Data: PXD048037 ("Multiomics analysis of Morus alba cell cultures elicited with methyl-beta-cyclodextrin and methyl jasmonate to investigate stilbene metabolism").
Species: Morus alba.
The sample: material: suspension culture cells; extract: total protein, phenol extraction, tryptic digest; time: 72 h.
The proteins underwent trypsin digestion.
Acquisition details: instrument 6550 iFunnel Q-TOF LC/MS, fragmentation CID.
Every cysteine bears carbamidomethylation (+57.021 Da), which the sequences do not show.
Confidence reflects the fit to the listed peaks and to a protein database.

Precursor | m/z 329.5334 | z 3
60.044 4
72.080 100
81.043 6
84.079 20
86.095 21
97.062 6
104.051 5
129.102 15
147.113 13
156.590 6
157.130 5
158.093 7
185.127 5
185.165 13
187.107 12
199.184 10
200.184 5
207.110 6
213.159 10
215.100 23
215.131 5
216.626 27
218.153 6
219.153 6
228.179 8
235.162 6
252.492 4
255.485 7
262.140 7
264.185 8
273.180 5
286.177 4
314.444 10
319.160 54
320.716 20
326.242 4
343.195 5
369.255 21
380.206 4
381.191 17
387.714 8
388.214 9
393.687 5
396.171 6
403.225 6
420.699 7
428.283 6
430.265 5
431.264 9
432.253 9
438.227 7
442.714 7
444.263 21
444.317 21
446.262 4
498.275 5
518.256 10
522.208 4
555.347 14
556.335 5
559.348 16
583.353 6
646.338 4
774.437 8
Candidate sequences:
  VIKDVLGDK: very high
Chemical formula: C44H79N11O14
Precursor mass error: -2.5 ppm
Share of listed intensity explained: 53%
Backbone bonds with an ion: 7 of 8
Stretches of unproven order: D4-V5
Peaks accounted for:
60.044 4 ?
72.080 100 V immonium
81.043 6 ?
84.079 20 K-NH3 immonium
86.095 21 L/I immonium
97.062 6 ?
104.051 5 ?
129.102 15 y1-H2O+
147.113 13 y1+
156.590 6 ?
157.130 5 ?
158.093 7 ?
185.127 5 ?
185.165 13 a2+
187.107 12 internal DV-CO
199.184 10 ?
200.184 5 ?
207.110 6 ?
213.159 10 b2+
215.100 23 internal DV
215.131 5 ?
216.626 27 y4++
218.153 6 ?
219.153 6 ?
228.179 8 ?
235.162 6 ?
252.492 4 ?
255.485 7 ?
262.140 7 y2+
264.185 8 ?
273.180 5 ?
286.177 4 ?
314.444 10 ?
319.160 54 y3+
320.716 20 ?
326.242 4 ?
343.195 5 internal KDV
369.255 21 ?
380.206 4 ?
381.191 17 ?
387.714 8 y7++
388.214 9 ?
393.687 5 ?
396.171 6 ?
403.225 6 ?
420.699 7 ?
428.283 6 ?
430.265 5 ?
431.264 9 ?
432.253 9 y4+
438.227 7 ?
442.714 7 ?
444.263 21 y8++
444.317 21 ?
446.262 4 ?
498.275 5 ?
518.256 10 ?
522.208 4 ?
555.347 14 b5+
556.335 5 ?
559.348 16 ?
583.353 6 ?
646.338 4 y6+
774.437 8 y7+